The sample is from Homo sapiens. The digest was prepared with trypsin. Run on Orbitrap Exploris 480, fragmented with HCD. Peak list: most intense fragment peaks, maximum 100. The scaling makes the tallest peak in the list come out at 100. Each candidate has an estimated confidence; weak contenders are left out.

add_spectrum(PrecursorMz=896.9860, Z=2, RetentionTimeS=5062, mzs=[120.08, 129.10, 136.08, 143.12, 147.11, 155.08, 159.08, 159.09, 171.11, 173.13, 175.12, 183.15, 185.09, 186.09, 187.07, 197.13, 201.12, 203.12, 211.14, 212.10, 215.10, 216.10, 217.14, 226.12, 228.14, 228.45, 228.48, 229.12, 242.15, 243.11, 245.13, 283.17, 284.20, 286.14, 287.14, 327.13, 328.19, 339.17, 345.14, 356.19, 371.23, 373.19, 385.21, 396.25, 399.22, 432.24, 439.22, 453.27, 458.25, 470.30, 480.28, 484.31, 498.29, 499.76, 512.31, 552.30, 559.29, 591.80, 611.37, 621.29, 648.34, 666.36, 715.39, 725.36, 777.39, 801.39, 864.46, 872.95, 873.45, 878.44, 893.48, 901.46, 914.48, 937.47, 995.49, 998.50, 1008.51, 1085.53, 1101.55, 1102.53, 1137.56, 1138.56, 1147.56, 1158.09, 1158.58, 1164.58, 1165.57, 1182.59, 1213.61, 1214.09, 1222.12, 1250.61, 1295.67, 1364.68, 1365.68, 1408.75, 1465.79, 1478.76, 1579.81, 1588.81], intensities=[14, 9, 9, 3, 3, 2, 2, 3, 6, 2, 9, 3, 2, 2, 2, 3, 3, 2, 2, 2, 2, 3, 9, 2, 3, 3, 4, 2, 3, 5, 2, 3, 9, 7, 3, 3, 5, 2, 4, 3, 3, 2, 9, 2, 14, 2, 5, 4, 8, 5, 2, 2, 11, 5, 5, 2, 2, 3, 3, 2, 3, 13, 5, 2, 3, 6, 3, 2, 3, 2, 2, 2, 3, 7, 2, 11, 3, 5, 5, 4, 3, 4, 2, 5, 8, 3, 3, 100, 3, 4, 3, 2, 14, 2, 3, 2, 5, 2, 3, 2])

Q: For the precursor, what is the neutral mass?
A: 1791.957 Da, which is the difference m/z − 1.00728 multiplied by 2.

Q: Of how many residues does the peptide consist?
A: 17 residues.

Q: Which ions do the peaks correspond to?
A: 175.12 -> y1, 458.25 -> y3, 715.39 -> y6, 901.46 -> y8, 998.50 -> y9, 499.76 -> y9^2, 1085.53 -> y10, 1182.59 -> y11, 591.80 -> y11^2, 1295.67 -> y12, 648.34 -> y12^2, 1408.75 -> y13, 1465.79 -> y14, 215.10 -> b2, 328.19 -> b3, 385.21 -> b4, 498.29 -> b5, 611.37 -> b6, 1164.58 -> y11-H2O, 1165.57 -> y11-NH3, 480.28 -> b5-H2O, 143.12 -> IG-CO internal, 155.08 -> PG internal, 159.08 -> TG internal, 171.11 -> IG internal, 183.15 -> LP-CO internal, 185.09 -> PS internal, 187.07 -> GE internal, 197.13 -> VP internal, 201.12 -> DI-CO internal, 211.14 -> LP internal, 229.12 -> DI internal, 284.20 -> IGL internal, 286.14 -> DIG internal, 339.17 -> PSPG internal, 345.14 -> GETG internal, 399.22 -> DIGL internal, 159.09 -> imm W

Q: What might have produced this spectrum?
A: VDIGLLPSPGETGVPWR
Estimated confidence: 99%
Competing matches: none close

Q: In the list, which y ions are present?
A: y1, y3, y6, y8, y9, y10, y11, y12, y13 and y14.

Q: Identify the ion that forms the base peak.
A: m/z 1182.59, ion y11, the last 11 residues (PSPGETGVPWR), charge 1+.

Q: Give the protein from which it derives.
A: DNA helicase MCM9 (MCM9, Q9NXL9), residues 795 to 811.

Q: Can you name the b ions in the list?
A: b2, b3, b4, b5 and b6.